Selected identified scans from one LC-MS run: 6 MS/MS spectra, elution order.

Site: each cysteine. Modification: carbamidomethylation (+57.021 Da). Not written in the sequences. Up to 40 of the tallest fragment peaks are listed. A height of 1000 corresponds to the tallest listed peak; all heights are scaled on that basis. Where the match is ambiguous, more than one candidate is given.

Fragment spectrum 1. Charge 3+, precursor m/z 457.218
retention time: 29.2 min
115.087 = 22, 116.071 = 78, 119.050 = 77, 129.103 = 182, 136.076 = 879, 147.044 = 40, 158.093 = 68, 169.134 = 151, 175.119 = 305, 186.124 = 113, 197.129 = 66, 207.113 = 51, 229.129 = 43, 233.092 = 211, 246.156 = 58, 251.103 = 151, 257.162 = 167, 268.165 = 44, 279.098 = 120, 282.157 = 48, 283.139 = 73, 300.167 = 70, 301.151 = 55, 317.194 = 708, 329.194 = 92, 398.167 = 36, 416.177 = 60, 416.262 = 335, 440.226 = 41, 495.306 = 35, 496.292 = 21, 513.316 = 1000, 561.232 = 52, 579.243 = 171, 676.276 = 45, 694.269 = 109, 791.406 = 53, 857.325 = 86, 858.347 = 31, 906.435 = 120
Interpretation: YDGKDYDPVAAR
Conf.: confident, 99%
Other contenders: n/a
Calculated mass: 1368.6310 Da | Matched intensity: 81%
Peak labels: {"y5": 513.32, "Y immonium": 136.08, "y3": 317.19, "y4": 416.26, "y1": 175.12, "b5": 579.24, "y5++": 257.16, "int PV-CO": 169.13, "a2": 251.10, "b2": 279.10, "y8": 906.44, "int GK": 186.12, "b7": 857.33, "y3-NH3": 300.17, "y1-NH3": 158.09, "int PV": 197.13, "int DGKD": 416.18, "y2": 246.16, "int DGK": 301.15, "y7": 791.41, "b5-H2O": 561.23, "int PVA": 268.17, "y2-NH3": 229.13, "y5-NH3": 496.29}

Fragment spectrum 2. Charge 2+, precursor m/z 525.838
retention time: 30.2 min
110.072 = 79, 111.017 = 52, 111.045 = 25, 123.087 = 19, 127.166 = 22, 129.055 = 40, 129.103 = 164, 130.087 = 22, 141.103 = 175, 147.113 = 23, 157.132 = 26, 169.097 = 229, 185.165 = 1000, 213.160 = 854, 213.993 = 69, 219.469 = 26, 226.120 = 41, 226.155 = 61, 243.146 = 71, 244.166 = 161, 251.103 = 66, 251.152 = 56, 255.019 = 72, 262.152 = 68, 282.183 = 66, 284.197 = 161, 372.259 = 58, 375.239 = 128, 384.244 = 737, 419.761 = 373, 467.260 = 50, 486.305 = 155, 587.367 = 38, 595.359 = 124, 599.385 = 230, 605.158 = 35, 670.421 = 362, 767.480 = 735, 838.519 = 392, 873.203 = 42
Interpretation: LVAPALNKPK
Conf.: confident, 99%
Other contenders: n/a
Calculated mass: 1049.6597 Da | Matched intensity: 85%
Peak labels: {"a2": 185.17, "b2": 213.16, "y7++": 384.24, "y7": 767.48, "y8": 838.52, "y8++": 419.76, "y6": 670.42, "y5": 599.39, "int AP": 169.10, "int AP-CO": 141.10, "y1-H2O": 129.10, "y2": 244.17, "b3": 284.20, "y4": 486.31, "int NK": 243.15, "int PAL": 282.18, "y2-H2O": 226.16, "y3": 372.26, "y1": 147.11, "y1-NH3": 130.09}

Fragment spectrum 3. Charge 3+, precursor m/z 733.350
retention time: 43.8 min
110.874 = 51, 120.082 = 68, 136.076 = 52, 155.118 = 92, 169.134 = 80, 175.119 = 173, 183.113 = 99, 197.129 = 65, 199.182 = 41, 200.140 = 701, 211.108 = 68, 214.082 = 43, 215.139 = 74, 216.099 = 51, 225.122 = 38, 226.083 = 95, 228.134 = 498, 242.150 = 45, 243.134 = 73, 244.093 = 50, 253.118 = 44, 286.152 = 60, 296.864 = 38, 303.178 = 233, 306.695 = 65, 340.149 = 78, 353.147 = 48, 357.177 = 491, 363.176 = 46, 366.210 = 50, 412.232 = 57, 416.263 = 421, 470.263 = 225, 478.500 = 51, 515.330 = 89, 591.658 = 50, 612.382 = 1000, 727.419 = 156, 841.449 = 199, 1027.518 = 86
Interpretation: (ac)-IELICQENEGENDPVLQR
Conf.: probable, 90%
Other contenders: n/a
Calculated mass: 2197.0321 Da | Matched intensity: 51%
Peak labels: {"y5": 612.38, "y3": 416.26, "y2": 303.18, "y7": 841.45, "y1": 175.12, "y6": 727.42, "int EN-H2O": 226.08, "y4": 515.33, "y9": 1027.52, "int PV-CO": 169.13, "int EL-CO": 215.14, "int EL": 243.13, "y5++": 306.70, "int PV": 197.13, "y2-NH3": 286.15, "int EN-CO": 216.10, "int EN": 244.09, "int LQ": 242.15, "int EL-H2O": 225.12}

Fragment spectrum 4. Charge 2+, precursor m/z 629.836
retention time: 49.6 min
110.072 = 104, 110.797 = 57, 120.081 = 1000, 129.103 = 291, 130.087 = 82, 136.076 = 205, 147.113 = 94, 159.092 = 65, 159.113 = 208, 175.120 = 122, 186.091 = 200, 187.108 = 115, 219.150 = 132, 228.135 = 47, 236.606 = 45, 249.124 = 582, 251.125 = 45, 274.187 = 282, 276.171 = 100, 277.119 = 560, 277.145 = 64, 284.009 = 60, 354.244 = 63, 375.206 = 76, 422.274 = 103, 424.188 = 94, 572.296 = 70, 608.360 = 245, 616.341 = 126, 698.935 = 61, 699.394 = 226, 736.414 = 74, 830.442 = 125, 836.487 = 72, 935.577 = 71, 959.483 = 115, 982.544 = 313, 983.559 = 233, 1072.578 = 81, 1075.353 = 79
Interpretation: FEFVQWFKK
Conf.: confident, 99%
Other contenders: n/a
Calculated mass: 1257.6546 Da | Matched intensity: 56%
Peak labels: {"F immonium": 120.08, "a2": 249.12, "b2": 277.12, "y7": 982.54, "y1-H2O": 129.10, "y4": 608.36, "y3": 422.27, "int FK": 276.17, "y1": 147.11, "b3": 424.19, "y1-NH3": 130.09, "int FVQ": 375.21, "y5": 736.41, "W immonium": 159.09, "int VQ": 228.14}

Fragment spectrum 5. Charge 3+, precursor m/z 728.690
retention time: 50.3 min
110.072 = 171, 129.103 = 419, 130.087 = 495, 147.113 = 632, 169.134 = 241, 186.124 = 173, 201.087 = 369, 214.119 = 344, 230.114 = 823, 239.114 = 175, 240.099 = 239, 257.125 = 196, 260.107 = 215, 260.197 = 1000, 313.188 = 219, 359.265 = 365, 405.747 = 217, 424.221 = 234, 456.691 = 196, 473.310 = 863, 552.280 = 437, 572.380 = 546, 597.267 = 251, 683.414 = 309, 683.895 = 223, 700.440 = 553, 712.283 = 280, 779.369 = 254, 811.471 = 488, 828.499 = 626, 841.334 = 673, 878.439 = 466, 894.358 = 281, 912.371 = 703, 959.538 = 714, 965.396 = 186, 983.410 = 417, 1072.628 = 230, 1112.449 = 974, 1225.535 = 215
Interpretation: PGVGNGDDEAAELMQQVNVLK
Conf.: confident, 99%
Other contenders: n/a
Calculated mass: 2183.0528 Da | Matched intensity: 78%
Peak labels: {"y2": 260.20, "b12": 1112.45, "y4": 473.31, "y8": 959.54, "b10": 912.37, "b9": 841.33, "y1": 147.11, "y7": 828.50, "y6": 700.44, "y5": 572.38, "y1-NH3": 130.09, "y7-NH3": 811.47, "y1-H2O": 129.10, "b11": 983.41, "int EA": 201.09, "y3": 359.27, "int VN": 214.12, "y6-NH3": 683.41, "b10-H2O": 894.36, "b8": 712.28, "b7": 597.27, "y9": 1072.63, "int VNV": 313.19, "int MQ": 260.11, "b13": 1225.54, "int QQ": 257.13, "b11-H2O": 965.40, "int VN-CO": 186.12}

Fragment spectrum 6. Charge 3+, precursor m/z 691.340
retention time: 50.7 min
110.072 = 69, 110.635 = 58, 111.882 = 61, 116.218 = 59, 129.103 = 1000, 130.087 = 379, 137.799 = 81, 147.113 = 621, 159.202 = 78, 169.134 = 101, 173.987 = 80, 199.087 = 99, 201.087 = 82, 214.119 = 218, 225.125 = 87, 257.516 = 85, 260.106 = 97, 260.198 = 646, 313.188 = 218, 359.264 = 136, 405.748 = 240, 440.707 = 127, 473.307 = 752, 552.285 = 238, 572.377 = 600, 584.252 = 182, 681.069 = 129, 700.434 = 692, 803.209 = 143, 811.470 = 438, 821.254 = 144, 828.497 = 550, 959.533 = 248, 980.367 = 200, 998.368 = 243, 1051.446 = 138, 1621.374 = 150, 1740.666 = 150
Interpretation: (ac)-VGNGDDEAAELMQQVNVLK
Conf.: probable, 90%
Other contenders: n/a
Calculated mass: 2070.9892 Da | Matched intensity: 69%
Peak labels: {"y1-H2O": 129.10, "y4": 473.31, "y6": 700.43, "y2": 260.20, "y1": 147.11, "y5": 572.38, "y7": 828.50, "y7-NH3": 811.47, "y1-NH3": 130.09, "y8": 959.53, "int VNV": 313.19, "int VN": 214.12, "y3": 359.26, "int MQ": 260.11, "int EA": 201.09}

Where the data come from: Biological source: Homo sapiens. Fragmentation technique: HCD.